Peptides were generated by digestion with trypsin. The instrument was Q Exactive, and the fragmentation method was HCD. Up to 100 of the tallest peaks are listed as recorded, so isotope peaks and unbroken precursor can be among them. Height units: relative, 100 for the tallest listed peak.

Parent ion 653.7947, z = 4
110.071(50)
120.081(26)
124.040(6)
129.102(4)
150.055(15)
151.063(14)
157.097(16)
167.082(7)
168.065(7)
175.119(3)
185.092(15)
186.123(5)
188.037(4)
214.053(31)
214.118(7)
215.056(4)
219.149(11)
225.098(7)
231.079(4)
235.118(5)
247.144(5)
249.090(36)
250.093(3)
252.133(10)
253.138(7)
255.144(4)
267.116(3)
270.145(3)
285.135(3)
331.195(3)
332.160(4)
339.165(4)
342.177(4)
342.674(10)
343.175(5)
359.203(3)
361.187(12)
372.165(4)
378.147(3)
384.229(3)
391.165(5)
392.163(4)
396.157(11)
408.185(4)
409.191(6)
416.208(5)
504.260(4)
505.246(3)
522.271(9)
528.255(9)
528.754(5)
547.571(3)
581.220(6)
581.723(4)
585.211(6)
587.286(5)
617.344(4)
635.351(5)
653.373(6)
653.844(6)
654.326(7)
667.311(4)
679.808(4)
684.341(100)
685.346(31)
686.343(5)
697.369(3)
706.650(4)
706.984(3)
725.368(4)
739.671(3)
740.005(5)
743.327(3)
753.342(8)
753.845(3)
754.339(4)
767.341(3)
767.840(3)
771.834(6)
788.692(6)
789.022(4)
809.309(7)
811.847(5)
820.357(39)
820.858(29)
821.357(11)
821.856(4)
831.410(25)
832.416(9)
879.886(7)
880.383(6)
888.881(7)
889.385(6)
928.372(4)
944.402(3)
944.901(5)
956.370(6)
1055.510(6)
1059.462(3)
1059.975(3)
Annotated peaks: 175.12 (y1); 359.20 (y3); 587.29 (y5); 684.34 (y6); 342.67 (y6^2); 831.41 (y7); 416.21 (y7^2); 1055.51 (y9); 528.26 (y9^2); 743.33 (y13^2); 771.83 (y14^2); 820.36 (y15^2); 888.88 (y16^2); 1059.46 (y19^2); 706.65 (y19^3); 739.67 (y20^3); 788.69 (y21^3); 249.09 (b2); 396.16 (b3); 255.14 (y2-17); 342.18 (y3-17); 667.31 (y6-17); 811.85 (y15-17^2); 879.89 (y16-18^2); 944.40 (y17-17^2); 185.09 (b2-64); 231.08 (b2-18); 332.16 (b3-64); 378.15 (b3-18); 186.12 (internal-VN-28); 214.12 (internal-VN); 219.15 (internal-FV-28); 225.10 (internal-SH); 235.12 (internal-HP); 247.14 (internal-FV); 285.14 (internal-HF); 361.19 (internal-FVN); 372.17 (internal-SHF); 585.21 (internal-PGEEGD); 110.07 (imm H); 120.08 (imm F); 250.09 (b2 iso1); 343.18 (y6^2 iso1); 528.75 (y9^2 iso1); 685.35 (y6 iso1); 686.34 (y6 iso2); 706.98 (y19^3 iso1); 740.01 (y20^3 iso1); 789.02 (y21^3 iso1); 820.86 (y15^2 iso1); 821.36 (y15^2 iso2); 821.86 (y15^2 iso3); 832.42 (y7 iso1); 880.38 (y16-18^2 iso1); 889.39 (y16^2 iso1); 944.90 (y17-17^2 iso1)
Possible peptides:
#1 TM(+15.99)FVNVQHPGEEGDSHFPNNSPR | 0.99
Modifications: oxidation on M2
Monoisotopic mass: 2611.1510 Da
Precursor error: -0.5 ppm
Intensity explained: 69%
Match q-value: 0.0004
Order taken from the database: T1-M2, N5-Q7, E11-D14, S15-H16, S21-P22